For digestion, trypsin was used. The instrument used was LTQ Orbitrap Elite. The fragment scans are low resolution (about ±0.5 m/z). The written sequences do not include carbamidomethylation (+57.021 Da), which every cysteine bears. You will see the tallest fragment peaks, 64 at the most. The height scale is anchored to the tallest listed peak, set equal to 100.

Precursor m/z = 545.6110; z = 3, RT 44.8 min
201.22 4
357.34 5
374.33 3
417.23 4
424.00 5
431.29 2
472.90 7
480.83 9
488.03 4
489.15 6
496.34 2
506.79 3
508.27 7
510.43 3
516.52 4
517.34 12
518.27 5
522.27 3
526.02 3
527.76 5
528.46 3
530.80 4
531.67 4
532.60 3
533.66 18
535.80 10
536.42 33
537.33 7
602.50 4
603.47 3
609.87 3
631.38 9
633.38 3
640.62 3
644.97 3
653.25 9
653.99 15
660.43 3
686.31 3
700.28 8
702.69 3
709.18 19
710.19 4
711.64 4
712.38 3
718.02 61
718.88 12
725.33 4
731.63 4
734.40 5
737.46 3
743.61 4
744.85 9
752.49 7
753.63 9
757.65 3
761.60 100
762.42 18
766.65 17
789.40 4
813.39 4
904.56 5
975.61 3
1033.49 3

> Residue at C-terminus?
Lysine, K.

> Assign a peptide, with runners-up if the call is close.
#1 LSESDKEDELDKVK	0.99

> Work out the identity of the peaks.
y3 (374.33), y5 (602.50), y8 (975.61), y10(2+) (609.87), y11(2+) (653.25), y12(2+) (718.02), y13(2+) (761.60), b2 (201.22), b4 (417.23), b6 (660.43), b7 (789.40), b9 (1033.49), b9(2+) (517.34), b11(2+) (631.38), b13(2+) (744.85), y12-H2O(2+) or y12-NH3(2+) (709.18)

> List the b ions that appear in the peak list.
b2, b4, b6, b7, b9, b11 and b13.

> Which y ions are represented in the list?
y3, y5, y8, y10, y11, y12 and y13.